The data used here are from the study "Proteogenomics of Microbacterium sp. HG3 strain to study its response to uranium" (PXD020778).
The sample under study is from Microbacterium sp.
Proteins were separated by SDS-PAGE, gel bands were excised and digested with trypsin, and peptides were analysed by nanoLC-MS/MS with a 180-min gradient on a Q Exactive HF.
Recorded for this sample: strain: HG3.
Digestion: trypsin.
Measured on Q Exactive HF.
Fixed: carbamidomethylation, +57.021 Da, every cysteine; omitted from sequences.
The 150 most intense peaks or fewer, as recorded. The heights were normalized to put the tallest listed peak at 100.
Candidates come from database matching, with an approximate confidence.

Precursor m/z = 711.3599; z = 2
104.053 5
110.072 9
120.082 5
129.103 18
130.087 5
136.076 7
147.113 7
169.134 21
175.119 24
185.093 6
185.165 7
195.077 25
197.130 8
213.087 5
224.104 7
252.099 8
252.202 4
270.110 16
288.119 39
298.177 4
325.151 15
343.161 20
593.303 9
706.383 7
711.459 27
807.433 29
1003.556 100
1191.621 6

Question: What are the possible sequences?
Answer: ETGMPVTLGFVDR (99%)

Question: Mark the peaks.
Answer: y1 at 175.119, y5 at 593.303, y6 at 706.383, y7 at 807.433, y9 at 1003.556, y11 at 1191.621, b3 at 288.119, b2-H2O at 213.087, b3-H2O at 270.110, int(PV-CO) at 169.134, int(PV) at 197.130, int(PVT) at 298.177, imm. M at 104.053, imm. F at 120.082

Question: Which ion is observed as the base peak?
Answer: The peak at m/z 1003.556 belongs to y9, i.e. the last 9 residues (PVTLGFVDR), charge 1+.

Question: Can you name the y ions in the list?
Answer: y1, y5, y6, y7, y9 and y11.

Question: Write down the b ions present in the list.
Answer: b3.

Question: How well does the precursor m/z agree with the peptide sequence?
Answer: Calc. m/z 711.3583, error +2.2 ppm.